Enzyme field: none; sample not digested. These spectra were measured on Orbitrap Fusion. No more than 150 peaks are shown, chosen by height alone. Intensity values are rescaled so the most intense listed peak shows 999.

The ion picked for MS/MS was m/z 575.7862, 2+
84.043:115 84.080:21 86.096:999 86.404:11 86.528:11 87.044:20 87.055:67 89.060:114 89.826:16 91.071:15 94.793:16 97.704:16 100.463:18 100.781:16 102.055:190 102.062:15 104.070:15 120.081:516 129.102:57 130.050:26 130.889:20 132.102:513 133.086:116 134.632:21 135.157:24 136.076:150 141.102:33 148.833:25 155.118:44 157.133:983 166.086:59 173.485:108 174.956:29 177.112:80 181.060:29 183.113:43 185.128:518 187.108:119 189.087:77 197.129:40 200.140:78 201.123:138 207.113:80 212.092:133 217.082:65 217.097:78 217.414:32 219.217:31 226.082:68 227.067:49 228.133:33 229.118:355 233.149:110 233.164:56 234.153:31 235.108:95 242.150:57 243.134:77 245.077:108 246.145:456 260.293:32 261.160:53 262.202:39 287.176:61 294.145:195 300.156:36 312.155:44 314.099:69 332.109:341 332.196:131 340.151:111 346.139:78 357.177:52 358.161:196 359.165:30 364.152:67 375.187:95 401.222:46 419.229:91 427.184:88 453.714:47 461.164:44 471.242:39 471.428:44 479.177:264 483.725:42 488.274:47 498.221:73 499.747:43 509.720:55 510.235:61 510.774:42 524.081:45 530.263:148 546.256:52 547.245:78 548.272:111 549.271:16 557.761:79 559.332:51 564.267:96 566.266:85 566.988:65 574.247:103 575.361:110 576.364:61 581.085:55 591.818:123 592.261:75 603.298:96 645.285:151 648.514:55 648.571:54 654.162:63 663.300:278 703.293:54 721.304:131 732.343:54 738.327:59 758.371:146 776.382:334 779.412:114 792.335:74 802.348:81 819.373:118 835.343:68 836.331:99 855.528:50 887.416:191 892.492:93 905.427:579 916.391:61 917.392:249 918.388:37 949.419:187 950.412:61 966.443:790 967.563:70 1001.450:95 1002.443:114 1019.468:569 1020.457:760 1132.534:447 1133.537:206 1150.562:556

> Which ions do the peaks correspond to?
132.10: y1 +L; 246.15: y2 +N; 375.19: y3 +E; 488.27: y4 +L; 603.30: y5 +D; 732.34: y6 +E; 819.37: y7 +S; 966.44: y8 +F; 185.13: b2 +AI; 332.20: b3 +F; 419.23: b4 +S; 548.27: b5 +E; 663.30: b6 +D; 776.38: b7 +L; 905.43: b8 +E; 1019.47: b9 +N; 228.13: y2-H2O; 229.12: y2-NH3; 357.18: y3-H2O; 358.16: y3-NH3; 471.24: y4-NH3; 802.35: y7-NH3; 949.42: y8-NH3; 401.22: b4-H2O; 530.26: b5-H2O; 645.29: b6-H2O; 758.37: b7-H2O; 887.42: b8-H2O; 1001.45: b9-H2O; 1002.44: b9-NH3; 157.13: a2; 1150.56: parent; 189.09: internal SE-CO; 207.11: internal FS-CO; 217.08: internal SE; 217.10: internal FS-H2O; 227.07: internal ED-H2O; 233.16: internal IF-CO; 235.11: internal FS; 243.13: internal LE; 245.08: internal ED; 261.16: internal IF; 314.10: internal SED-H2O; 332.11: internal SED; 346.14: internal FSE-H2O; 364.15: internal FSE; 479.18: internal FSED; 84.04: immonium E-H2O; 86.10: immonium L/I; 87.06: immonium N; 102.06: immonium E; 120.08: immonium F; 359.17: y3-NH3 13C; 549.27: b5 13C

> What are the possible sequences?
1. AIFSEDLENL	99%

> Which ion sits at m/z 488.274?
m/z: 488.274 | Ion: y4 | Description: the last 4 residues (LENL), charge 1+